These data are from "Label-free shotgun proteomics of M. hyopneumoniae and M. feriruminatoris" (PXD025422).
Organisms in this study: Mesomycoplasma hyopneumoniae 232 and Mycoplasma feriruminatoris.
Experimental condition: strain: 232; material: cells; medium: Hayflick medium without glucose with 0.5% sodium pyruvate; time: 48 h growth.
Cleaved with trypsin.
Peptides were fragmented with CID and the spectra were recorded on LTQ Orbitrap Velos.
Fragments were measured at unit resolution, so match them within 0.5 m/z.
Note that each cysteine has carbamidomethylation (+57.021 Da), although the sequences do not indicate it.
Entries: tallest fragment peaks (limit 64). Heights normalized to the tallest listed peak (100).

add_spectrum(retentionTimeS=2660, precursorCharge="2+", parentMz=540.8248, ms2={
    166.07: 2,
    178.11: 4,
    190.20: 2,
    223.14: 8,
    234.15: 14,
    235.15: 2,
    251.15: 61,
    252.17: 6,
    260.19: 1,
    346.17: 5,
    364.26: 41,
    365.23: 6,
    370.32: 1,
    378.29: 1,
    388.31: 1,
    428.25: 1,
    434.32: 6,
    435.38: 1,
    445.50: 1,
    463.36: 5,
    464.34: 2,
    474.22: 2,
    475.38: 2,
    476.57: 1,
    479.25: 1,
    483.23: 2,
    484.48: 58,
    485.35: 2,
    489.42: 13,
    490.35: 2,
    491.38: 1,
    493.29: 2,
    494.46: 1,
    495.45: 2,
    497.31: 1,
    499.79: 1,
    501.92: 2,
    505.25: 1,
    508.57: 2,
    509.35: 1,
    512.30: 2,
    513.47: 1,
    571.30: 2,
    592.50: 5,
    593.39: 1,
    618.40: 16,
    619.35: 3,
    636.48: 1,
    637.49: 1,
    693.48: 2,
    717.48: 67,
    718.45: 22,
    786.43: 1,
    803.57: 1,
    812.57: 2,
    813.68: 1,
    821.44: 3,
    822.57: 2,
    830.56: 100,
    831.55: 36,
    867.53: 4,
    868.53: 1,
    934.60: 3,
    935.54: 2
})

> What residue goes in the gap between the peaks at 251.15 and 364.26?
Subtraction gives 113.11, which matches the residue mass of leucine or isoleucine (L/I) (113.08).

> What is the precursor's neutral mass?
Subtract 1.00728 from the m/z and multiply the result by 2: 1079.635 Da.

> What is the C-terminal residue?
Lysine (K).

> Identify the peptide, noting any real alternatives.
LHIVETQLK [99%]

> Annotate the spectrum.
a2 at 223.14, b2-NH3 at 234.15, b2 at 251.15, b3-H2O at 346.17, b3 at 364.26, b3 M+1 at 365.23, b4 at 463.36, b4 M+1 at 464.34, y8-H2O 2+ at 475.38, y8 2+ at 484.48, y4 at 489.42, y4 M+1 at 490.35, b5 at 592.50, b5 M+1 at 593.39, y5 at 618.40, y5 M+1 at 619.35, y6 at 717.48, y6 M+1 at 718.45, y7-H2O at 812.57, y7-H2O M+1 at 813.68, b7 at 821.44, b7 M+1 at 822.57, y7 at 830.56, y7 M+1 at 831.55, b8 at 934.60, b8 M+1 at 935.54

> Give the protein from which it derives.
ABC transporter ATP binding protein (mhp611, Q5ZZU6, Mesomycoplasma hyopneumoniae), residues 509 to 517.

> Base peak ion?
That peak, m/z 830.56, is y7: the last 7 residues (IVETQLK), charge 1+.

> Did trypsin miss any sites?
No site was missed.

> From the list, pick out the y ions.
y4, y5, y6, y7 and y8.